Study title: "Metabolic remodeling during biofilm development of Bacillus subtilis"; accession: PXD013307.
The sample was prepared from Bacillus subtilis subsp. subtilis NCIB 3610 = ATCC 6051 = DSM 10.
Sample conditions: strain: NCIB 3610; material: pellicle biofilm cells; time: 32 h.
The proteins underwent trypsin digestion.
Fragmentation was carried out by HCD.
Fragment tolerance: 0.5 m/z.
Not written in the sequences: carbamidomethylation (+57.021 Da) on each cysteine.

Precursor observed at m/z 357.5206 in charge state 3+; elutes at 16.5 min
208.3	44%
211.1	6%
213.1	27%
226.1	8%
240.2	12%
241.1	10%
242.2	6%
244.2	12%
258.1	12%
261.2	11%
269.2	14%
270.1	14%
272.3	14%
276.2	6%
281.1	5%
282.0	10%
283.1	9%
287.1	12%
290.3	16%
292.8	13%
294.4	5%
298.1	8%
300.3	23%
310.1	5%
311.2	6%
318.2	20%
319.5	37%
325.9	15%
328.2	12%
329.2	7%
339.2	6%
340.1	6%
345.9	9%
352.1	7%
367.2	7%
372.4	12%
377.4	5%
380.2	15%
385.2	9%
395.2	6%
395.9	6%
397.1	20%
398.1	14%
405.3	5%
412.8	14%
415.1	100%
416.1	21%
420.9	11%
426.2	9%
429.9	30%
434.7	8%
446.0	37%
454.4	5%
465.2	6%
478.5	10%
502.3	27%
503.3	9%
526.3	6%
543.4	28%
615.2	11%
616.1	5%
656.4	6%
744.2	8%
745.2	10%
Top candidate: DPDSIKPGNK, probability 0.99
Modifications: none; Monoisotopic mass: 1069.5404 Da; Error: -0.4 ppm; Cleavages seen: 6 of 9; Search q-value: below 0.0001; From protein: Cytochrome c oxidase subunit 2 (ctaC, P24011); Organism: Bacillus subtilis; Observed mass: 1069.540 Da; Residues the ladder does not order: S4-I5, K6-P7, N9-K10
Labelled peaks:
208.3	44% <y4^2 or b4^2>
211.1	6% <unassigned>
213.1	27% <b2>
226.1	8% <unassigned>
240.2	12% <unassigned>
241.1	10% <unassigned>
242.2	6% <unassigned>
244.2	12% <unassigned>
258.1	12% <unassigned>
261.2	11% <y2>
269.2	14% <unassigned>
270.1	14% <unassigned>
272.3	14% <y5^2>
276.2	6% <unassigned>
281.1	5% <unassigned>
282.0	10% <unassigned>
283.1	9% <unassigned>
287.1	12% <unassigned>
290.3	16% <unassigned>
292.8	13% <unassigned>
294.4	5% <unassigned>
298.1	8% <unassigned>
300.3	23% <unassigned>
310.1	5% <b3-H2O>
311.2	6% <unassigned>
318.2	20% <y3>
319.5	37% <y9^3>
325.9	15% <unassigned>
328.2	12% <b3>
329.2	7% <unassigned>
339.2	6% <unassigned>
340.1	6% <unassigned>
345.9	9% <unassigned>
352.1	7% <unassigned>
367.2	7% <unassigned>
372.4	12% <y7^2>
377.4	5% <b7^2>
380.2	15% <unassigned>
385.2	9% <unassigned>
395.2	6% <unassigned>
395.9	6% <unassigned>
397.1	20% <unassigned>
398.1	14% <unassigned>
405.3	5% <unassigned>
412.8	14% <unassigned>
415.1	100% <b4 or y4>
416.1	21% <unassigned>
420.9	11% <unassigned>
426.2	9% <unassigned>
429.9	30% <y8^2>
434.7	8% <unassigned>
446.0	37% <unassigned>
454.4	5% <unassigned>
465.2	6% <unassigned>
478.5	10% <y9^2>
502.3	27% <unassigned>
503.3	9% <unassigned>
526.3	6% <y5-NH3>
543.4	28% <y5>
615.2	11% <unassigned>
616.1	5% <unassigned>
656.4	6% <unassigned>
744.2	8% <unassigned>
745.2	10% <unassigned>